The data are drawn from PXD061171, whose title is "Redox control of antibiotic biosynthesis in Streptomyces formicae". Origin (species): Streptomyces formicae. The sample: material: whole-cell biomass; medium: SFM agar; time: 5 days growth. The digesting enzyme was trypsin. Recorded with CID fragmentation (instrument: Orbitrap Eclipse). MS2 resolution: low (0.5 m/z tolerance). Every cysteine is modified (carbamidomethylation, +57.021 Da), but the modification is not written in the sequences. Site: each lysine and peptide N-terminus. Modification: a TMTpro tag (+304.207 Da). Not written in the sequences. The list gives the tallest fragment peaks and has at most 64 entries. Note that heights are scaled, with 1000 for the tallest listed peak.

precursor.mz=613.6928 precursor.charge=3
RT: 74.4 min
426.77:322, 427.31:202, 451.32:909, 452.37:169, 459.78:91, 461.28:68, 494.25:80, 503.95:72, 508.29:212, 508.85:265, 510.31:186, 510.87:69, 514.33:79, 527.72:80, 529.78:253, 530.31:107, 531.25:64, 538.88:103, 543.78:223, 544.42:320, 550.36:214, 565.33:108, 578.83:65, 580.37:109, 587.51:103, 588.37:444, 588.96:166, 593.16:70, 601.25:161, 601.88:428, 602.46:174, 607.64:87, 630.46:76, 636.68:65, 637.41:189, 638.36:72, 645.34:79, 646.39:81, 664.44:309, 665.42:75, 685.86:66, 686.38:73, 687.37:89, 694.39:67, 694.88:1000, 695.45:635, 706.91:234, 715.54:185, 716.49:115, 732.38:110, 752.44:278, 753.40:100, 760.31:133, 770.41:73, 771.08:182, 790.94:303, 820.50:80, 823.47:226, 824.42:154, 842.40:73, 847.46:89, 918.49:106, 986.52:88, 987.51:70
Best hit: GVEAAWTGVNVK (prob. 90%)
Modified residues: only the fixed ones; Formula: C71[13C]14H137N17[15N]4O23; Share of listed intensity explained: 35%; Cleavages seen: 7 of 11; Source protein: Neutral metalloproteinase (KY5_5585c, A0A291QGM5); Position in protein: 531-542; Residues the ladder does not order: G1-A5
Peak assignments: b11^2 = 694.88, y1 = 451.32, b9^2 = 588.37, y3 = 664.44, y2 = 550.36, b7^2 = 510.31, y1 13C = 452.37, b5 = 732.38, b6 = 918.49, b8^2 = 538.88, b6^2 = 459.78, y3-H2O = 646.39, y5 = 820.50, b10^2 = 645.34, y3 13C = 665.42, b11-H2O^2 = 685.86